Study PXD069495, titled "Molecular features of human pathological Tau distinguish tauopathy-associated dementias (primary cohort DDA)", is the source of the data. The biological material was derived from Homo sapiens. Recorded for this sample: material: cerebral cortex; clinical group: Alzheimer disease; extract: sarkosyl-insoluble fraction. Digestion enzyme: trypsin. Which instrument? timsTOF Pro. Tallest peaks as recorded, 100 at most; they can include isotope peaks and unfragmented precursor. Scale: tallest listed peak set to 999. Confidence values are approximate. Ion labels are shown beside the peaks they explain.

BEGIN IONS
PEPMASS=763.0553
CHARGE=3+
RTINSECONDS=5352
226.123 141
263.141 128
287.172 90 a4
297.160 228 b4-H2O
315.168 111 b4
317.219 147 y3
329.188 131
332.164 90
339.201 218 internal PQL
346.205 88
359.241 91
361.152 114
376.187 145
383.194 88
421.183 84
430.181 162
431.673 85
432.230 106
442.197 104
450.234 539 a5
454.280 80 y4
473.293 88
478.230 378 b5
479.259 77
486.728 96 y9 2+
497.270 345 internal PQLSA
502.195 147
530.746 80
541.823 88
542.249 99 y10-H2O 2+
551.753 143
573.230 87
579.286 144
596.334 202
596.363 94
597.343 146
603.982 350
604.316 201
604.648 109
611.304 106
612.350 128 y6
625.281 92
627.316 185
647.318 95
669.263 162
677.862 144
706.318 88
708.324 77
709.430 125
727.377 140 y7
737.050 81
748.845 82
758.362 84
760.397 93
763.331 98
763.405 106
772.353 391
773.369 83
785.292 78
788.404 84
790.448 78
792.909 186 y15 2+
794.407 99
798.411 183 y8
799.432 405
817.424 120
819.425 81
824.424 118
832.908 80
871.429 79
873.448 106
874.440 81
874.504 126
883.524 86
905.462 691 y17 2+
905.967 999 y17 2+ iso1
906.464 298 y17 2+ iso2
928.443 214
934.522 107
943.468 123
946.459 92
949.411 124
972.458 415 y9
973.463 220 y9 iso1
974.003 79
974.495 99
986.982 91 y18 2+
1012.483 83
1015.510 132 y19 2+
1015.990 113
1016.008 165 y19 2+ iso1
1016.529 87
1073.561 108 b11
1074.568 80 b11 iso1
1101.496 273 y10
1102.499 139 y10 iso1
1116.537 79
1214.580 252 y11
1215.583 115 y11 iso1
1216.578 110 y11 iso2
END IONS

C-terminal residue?
K = lysine.

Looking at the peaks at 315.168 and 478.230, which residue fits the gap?
The distance between the peaks is 163.062, which fits the residue mass of tyrosine (Y), 163.063.

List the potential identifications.
1. TGVGYPQLSAVIEC[Propionamide]ADSAHGLK	0.99

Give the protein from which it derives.
GMP reductase 1 (GMPR, P36959), residues 192 to 213.